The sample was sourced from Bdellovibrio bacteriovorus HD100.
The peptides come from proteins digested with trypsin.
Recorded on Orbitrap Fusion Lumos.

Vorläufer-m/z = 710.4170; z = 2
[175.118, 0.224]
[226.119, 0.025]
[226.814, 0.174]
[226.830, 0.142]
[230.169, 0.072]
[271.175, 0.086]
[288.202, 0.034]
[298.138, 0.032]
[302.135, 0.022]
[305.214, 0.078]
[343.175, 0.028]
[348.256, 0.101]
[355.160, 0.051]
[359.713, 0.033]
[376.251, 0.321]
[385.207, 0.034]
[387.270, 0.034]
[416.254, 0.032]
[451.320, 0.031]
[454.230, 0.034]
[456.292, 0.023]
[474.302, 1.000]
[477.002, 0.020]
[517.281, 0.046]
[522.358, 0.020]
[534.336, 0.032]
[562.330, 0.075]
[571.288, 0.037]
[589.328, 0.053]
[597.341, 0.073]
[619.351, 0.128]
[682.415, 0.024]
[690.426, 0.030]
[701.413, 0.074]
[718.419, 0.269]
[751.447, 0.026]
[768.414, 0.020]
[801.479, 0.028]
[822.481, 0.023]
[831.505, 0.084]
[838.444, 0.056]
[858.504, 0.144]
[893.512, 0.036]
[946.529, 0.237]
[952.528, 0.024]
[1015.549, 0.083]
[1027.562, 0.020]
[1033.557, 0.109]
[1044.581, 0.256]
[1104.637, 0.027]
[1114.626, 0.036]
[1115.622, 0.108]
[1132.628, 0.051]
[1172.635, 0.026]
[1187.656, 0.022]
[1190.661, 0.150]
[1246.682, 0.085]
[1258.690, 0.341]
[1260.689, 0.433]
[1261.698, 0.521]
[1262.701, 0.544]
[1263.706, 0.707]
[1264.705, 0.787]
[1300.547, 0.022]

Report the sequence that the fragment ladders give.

The precursor at m/z 710.4170 with charge 2+ has a neutral mass of 1418.819 Da.

For the y series, read from the C-terminus and start from water plus a proton (19.018):
y1 175.118: +156.100 = R
y2 288.202: +113.084 = L/I
y3 387.270: +99.068 = V
y4 474.302: +87.032 = S
y5 589.328: +115.026 = D
y7 801.479: +212.151 = a mass that would fit L/I + V
y8 858.504: +57.025 = G
y9 1044.581: +186.077 = W
Interval from the last y ion to the full peptide (MH+): 375.25 = A with the terminal +304.21

b ladder, read from the N-terminal end, beginning with a proton (1.007):
b1 376.251: +375.244 = A with the terminal +304.21
b2 562.330: +186.079 = W
b3 619.351: +57.021 = G
b4 718.419: +99.068 = V
b5 831.505: +113.086 = L/I
b6 946.529: +115.024 = D
b7 1033.557: +87.028 = S
b8 1132.628: +99.071 = V
Remainder from the last b ion to MH+ minus water: 269.19 = a mass that would fit L/I + R

Record: peptide (+304.21)-AWGVLDSVLR, matched; mass 1418.821 Da, calculated. These steps cannot tell L from I.

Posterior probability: 99%
Peak identities: 474.302 y4 | 376.251 b1 | 718.419 b4 | 1044.581 y9 | 946.529 b6 | 175.118 y1 | 858.504 y8 | 619.351 b3 | 1033.557 b7 | 348.256 a1 | 271.175 y2-17 | 831.505 b5 | 1015.549 b7-18 | 305.214 whole tag | 562.330 b2 | 701.413 precursor-18^2 | 589.328 y5 | 1132.628 b8 | 1114.626 b8-18 | 385.207 int(GVLD) | 288.202 y2 | 387.270 y3 | 534.336 a2 | 690.426 a4 | 343.175 int(WGV) | 801.479 y7 | 1104.637 a8 | 456.292 y4-18 | 302.135 int(DSV) | 1027.562 y9-17